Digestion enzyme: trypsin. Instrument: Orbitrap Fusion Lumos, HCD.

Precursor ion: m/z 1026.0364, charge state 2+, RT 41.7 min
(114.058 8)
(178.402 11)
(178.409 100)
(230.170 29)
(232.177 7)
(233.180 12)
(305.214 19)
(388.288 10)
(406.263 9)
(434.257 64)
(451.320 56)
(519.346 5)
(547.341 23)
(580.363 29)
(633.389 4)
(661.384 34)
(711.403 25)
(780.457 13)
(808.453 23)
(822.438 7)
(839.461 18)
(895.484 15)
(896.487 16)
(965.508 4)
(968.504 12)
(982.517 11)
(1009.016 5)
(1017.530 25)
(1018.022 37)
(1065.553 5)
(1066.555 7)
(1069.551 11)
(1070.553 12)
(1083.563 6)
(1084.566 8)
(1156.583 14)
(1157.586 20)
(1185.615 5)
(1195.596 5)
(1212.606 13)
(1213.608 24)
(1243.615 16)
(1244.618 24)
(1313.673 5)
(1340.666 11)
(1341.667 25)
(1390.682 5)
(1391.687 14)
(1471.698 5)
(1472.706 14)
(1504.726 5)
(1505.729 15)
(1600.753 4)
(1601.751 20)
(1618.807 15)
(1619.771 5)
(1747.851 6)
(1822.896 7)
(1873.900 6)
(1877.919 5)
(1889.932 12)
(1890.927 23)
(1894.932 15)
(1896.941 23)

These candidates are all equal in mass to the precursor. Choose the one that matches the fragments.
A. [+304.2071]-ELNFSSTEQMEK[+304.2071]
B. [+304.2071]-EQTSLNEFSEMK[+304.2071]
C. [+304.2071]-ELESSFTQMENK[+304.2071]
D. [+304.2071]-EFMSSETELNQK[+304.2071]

Option A, [+304.2071]-ELNFSSTEQMEK[+304.2071].

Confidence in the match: 99%
Interpreted peaks: 305.214 = tag ion, 406.263 = a1, 434.257 = b1, 451.320 = y1, 519.346 = a2, 547.341 = b2, 580.363 = y2, 633.389 = a3, 661.384 = b3, 711.403 = y3, 780.457 = a4, 808.453 = b4, 822.438 = y4-NH3, 839.461 = y4, 895.484 = b5, 896.487 = b5+i, 968.504 = y5, 982.517 = b6, 1065.553 = b7-H2O, 1066.555 = b7-H2O+i, 1069.551 = y6, 1070.553 = y6+i, 1083.563 = b7, 1084.566 = b7+i, 1156.583 = y7, 1157.586 = y7+i, 1212.606 = b8, 1243.615 = y8, 1244.618 = y8+i, 1340.666 = b9, 1390.682 = y9, 1471.698 = b10, 1504.726 = y10, 1600.753 = b11